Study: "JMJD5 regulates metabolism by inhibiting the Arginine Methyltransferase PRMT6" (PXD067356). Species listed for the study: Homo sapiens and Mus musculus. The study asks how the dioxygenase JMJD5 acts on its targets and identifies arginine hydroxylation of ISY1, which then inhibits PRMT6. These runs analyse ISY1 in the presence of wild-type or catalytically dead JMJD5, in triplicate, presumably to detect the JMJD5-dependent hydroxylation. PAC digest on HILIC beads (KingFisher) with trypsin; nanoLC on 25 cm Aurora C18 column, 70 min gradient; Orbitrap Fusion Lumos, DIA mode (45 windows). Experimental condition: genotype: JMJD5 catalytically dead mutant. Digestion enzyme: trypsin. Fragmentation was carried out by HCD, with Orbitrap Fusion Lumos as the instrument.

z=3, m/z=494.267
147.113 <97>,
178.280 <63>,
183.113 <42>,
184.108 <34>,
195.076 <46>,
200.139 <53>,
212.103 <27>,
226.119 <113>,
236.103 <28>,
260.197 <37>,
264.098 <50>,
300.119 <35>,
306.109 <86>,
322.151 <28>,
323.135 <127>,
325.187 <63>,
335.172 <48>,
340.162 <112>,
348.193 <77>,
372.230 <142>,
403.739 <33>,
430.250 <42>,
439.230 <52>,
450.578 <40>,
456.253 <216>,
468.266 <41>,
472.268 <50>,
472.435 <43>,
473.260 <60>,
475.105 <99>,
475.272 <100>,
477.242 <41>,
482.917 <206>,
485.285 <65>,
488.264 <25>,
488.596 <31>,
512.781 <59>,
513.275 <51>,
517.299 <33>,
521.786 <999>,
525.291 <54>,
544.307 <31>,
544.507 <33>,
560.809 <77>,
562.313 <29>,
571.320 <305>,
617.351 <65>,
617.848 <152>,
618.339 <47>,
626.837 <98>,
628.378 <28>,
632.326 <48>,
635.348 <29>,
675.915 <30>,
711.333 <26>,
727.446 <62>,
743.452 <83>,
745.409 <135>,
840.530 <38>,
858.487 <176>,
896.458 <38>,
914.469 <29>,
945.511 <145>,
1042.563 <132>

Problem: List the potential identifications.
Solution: NPQVPSDGGVRLNK
Est. probability: 0.99
Other contenders: none

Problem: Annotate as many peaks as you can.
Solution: 147.113 is y1 +K | 743.452 is y7 | 372.230 is y7++ | 858.487 is y8 +D | 945.511 is y9 +S | 473.260 is y9++ | 1042.563 is y10 +P | 521.786 is y10++ | 571.320 is y11++ +V | 635.348 is y12++ +Q | 456.253 is y13+++ +P | 212.103 is b2 +NP | 340.162 is b3 +Q | 439.230 is b4 +V | 512.781 is y10-H2O++ | 513.275 is y10-NH3++ | 562.313 is y11-H2O++ | 626.837 is y12-NH3++ | 195.076 is b2-NH3 | 322.151 is b3-H2O | 323.135 is b3-NH3 | 184.108 is a2 | 488.264 is p-H2O+++ | 488.596 is p-NH3+++ | 226.119 is internal PQ | 300.119 is internal PSD | 325.187 is internal PQV